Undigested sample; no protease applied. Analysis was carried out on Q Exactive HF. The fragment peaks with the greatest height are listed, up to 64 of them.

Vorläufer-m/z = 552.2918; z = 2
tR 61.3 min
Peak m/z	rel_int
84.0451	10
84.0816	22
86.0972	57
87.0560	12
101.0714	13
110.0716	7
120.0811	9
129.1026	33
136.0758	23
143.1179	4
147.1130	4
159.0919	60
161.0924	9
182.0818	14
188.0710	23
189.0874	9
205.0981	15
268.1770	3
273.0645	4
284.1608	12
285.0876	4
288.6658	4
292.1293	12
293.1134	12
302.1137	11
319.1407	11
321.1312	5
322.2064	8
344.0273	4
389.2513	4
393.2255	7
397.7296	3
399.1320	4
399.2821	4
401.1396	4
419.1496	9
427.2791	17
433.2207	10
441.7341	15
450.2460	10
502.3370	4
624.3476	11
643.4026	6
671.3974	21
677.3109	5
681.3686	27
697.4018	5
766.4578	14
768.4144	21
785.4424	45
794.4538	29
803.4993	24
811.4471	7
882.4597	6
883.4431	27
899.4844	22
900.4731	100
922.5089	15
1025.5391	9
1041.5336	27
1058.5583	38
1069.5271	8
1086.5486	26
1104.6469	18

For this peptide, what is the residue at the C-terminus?
W = tryptophan.

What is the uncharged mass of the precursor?
The calculation (m/z − 1.00728) × 2 returns 1102.569 Da.

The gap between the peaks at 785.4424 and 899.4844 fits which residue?
Observed difference: 114.0420. Matching residue: asparagine (N). Residue mass: 114.0429.

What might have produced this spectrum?
1. KRAAPFNNW | 98%

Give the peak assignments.
y1 +W at 205.0981; y2 +N at 319.1407; y5 +PFN at 677.3109; b4 at 427.2791; b6 +PF at 671.3974; b7 +N at 785.4424; b7^2+ at 393.2255; b8 +N at 899.4844; b8^2+ at 450.2460; y2-NH3 at 302.1137; b2-NH3 at 268.1770; b7-NH3 at 768.4144; b8-NH3 at 882.4597; b8-NH3^2+ at 441.7341; a4 at 399.2821; a6 at 643.4026; immonium K-NH3 at 84.0816; immonium N at 87.0560; immonium F at 120.0811; immonium W at 159.0919

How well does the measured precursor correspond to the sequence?
Calculated m/z: 552.2909; error: +1.7 ppm.

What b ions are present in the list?
b4, b6, b7 and b8.